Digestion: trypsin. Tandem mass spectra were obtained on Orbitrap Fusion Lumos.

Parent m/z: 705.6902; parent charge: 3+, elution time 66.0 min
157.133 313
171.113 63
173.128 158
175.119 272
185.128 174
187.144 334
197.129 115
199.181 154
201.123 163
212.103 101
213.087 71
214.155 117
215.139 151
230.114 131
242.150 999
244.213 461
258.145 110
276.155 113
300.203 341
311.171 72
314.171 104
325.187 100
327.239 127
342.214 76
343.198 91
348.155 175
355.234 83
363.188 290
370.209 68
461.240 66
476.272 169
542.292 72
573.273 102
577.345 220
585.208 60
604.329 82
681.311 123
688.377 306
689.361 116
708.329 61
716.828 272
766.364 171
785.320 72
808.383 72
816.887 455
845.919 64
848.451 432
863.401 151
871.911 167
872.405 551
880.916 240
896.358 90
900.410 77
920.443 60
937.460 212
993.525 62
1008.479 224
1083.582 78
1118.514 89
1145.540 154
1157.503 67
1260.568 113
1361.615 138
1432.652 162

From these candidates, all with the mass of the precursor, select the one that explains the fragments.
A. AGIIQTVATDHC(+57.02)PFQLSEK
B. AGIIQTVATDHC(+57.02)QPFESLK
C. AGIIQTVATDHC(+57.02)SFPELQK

A fits best. The counts of b and y ions that match are 19 for A, 16 for B and 15 for C.

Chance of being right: 99%
Peaks accounted for: 242.150: b3, 872.405: y15-NH3²⁺, 816.887: y14²⁺, 848.451: y7, 363.188: y3, 716.828: y12²⁺, 880.916: y15²⁺, 1008.479: y8, 937.460: y16²⁺, 766.364: y13²⁺, 476.272: y4, 871.911: y15-H2O²⁺, 201.123: int TV, 1432.652: y12, 173.128: int TV-CO, 1145.540: y9, 1361.615: y11, 230.114: int QT, 327.239: a4, 681.311: y11²⁺, 214.155: a3, 1260.568: y10, 276.155: y2, 258.145: y2-H2O, 573.273: y9²⁺, 212.103: int QT-H2O, 325.187: int IQT-H2O, 343.198: int IQT, 355.234: b4, 604.329: y5, 171.113: int GI